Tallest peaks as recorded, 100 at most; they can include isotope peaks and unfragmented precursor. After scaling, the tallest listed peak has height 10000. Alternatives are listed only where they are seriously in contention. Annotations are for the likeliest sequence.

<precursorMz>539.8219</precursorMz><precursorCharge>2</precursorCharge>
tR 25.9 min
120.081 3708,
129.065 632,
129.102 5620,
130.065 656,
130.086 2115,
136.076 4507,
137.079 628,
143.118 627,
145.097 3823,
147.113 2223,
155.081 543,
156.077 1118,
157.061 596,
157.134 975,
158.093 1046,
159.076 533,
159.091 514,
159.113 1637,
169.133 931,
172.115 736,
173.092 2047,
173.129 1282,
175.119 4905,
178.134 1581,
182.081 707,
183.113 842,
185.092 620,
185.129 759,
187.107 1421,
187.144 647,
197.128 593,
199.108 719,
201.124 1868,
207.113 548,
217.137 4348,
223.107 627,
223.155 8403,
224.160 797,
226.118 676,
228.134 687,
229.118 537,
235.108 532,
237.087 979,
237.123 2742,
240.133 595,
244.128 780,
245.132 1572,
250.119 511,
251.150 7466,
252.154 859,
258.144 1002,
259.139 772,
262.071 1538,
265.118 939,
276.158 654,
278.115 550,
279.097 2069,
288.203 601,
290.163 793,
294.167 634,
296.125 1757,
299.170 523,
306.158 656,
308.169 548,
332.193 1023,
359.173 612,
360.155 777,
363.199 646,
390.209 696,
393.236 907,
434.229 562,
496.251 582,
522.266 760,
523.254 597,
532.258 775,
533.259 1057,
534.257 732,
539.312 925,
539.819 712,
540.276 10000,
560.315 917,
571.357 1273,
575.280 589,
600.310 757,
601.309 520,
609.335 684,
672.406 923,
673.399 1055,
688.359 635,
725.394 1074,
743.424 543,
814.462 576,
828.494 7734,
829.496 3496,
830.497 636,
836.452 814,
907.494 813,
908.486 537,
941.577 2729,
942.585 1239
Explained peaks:
m/z 158.093: y1-NH3
m/z 175.119: y1
m/z 223.155: a2
m/z 224.160: a2 M+1
m/z 240.133: int(GVT-H2O)
m/z 251.150: b2
m/z 252.154: b2 M+1
m/z 258.144: int(GVT)
m/z 288.203: y2
m/z 290.163: b3-H2O
m/z 294.167: b6-H2O^2
m/z 308.169: b3
m/z 539.819: parent^2
m/z 571.357: y5
m/z 672.406: y6
m/z 828.494: y8
m/z 829.496: y8 M+1
m/z 830.497: y8 M+2
m/z 941.577: y9
m/z 942.585: y9 M+1
Likeliest peptide: HLGVTPSVLR - 99%
Molecular formula: C48H83N15O13
Monoisotopic mass: 1077.6295 Da
Share of listed intensity explained: 32%
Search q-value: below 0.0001
Source protein: Tripeptidyl-peptidase 1 (Tpp1, O89023)
Protein positions: 196-205
Observed mass: 1077.629 Da
Cleavage: one end was not made by the enzyme
Stretches of unproven order: P6-V8

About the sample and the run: Source organism: Mus musculus. Kidney mitochondrial membranes (20 µg) digested with trypsin in 0.5% deoxycholate for 48 h; deoxycholate removed by ethyl acetate extraction; nano C18 reverse-phase LC, 84 min gradient; Q Exactive Plus, HCD top-10 DDA, label-free. Sample conditions: material: kidney mitochondrial membranes; genotype: wild type; health: healthy; time: age 4-5 weeks. Protease: trypsin. Ion dissociation was performed by HCD.